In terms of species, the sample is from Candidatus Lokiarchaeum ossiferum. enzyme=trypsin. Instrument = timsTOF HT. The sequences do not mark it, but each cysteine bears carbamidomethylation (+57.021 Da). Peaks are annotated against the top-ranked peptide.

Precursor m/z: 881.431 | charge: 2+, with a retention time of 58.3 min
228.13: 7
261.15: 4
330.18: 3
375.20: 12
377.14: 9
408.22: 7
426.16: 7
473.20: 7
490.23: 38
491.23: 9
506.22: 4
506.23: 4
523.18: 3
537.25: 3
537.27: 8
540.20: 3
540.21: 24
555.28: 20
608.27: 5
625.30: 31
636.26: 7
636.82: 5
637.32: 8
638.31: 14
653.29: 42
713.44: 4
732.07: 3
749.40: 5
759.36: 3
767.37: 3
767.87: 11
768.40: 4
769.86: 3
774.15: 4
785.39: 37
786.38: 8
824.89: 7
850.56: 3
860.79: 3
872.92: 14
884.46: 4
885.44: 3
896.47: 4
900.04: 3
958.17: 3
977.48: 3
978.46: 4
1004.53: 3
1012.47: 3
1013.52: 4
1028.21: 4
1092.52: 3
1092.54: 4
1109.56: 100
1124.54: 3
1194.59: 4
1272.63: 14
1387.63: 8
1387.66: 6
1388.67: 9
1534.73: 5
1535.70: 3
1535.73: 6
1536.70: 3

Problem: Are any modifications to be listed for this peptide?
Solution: No.

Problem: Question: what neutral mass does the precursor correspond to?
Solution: 1760.847 Da. Working: subtract the proton mass 1.00728 from the m/z, then multiply by 2.

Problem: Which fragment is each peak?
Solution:
ion	m/z
y3	408.22
y4	537.27
y5	638.31
y6	785.39
y7	884.46
y9	1109.56
y9++	555.28
y10	1272.63
y10++	636.82
y11	1387.66
y12	1534.73
y12++	767.87
y13++	824.89
b3	375.20
b4	490.23
b5	653.29
b8	977.48
b9	1124.54
y6-H2O	767.37
y9-NH3	1092.54
y12-NH3++	759.36
b4-NH3	473.20
b5-NH3	636.26
a5	625.30
parent-NH3++	872.92
internal FDY	426.16
internal NFDY	540.21
y10++ isotope	637.32
y11 isotope	1388.67
y12 isotope	1535.73

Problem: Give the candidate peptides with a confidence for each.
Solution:
1. INFDYPQVFTEFNK (confidence 99%)